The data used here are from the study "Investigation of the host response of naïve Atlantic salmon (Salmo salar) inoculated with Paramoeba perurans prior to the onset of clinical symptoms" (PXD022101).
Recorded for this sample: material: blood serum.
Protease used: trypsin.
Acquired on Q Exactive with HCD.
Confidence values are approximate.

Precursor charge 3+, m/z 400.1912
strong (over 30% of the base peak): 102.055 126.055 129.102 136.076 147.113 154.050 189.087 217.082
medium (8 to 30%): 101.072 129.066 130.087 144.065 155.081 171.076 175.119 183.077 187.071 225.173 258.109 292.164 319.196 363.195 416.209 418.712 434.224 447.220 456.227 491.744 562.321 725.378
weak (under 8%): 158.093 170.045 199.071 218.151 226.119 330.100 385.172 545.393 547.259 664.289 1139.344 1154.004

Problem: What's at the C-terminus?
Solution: K (lysine).

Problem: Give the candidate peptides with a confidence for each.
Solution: SEAGEYKDTAK (confidence 0.99)

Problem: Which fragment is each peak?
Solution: 101.072: AG-CO internal; 102.055: E immonium; 129.066: AG internal; 129.102: y1-H2O; 130.087: y1-NH3; 136.076: Y immonium; 147.113: y1; 187.071: GE internal; 189.087: a2; 199.071: b2-H2O; 217.082: b2; 218.151: y2; 258.109: EAG internal; 292.164: YK internal; 319.196: y3; 363.195: y6^2; 416.209: y4-H2O; 418.712: y7-H2O^2; 434.224: y4; 447.220: y8-H2O^2; 456.227: y8^2; 491.744: y9^2; 547.259: y10-H2O^2; 562.321: y5; 725.378: y6

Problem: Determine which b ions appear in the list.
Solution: b2.

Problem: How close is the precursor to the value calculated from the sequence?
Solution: The computed m/z is 400.1911; the error is therefore +0.4 ppm.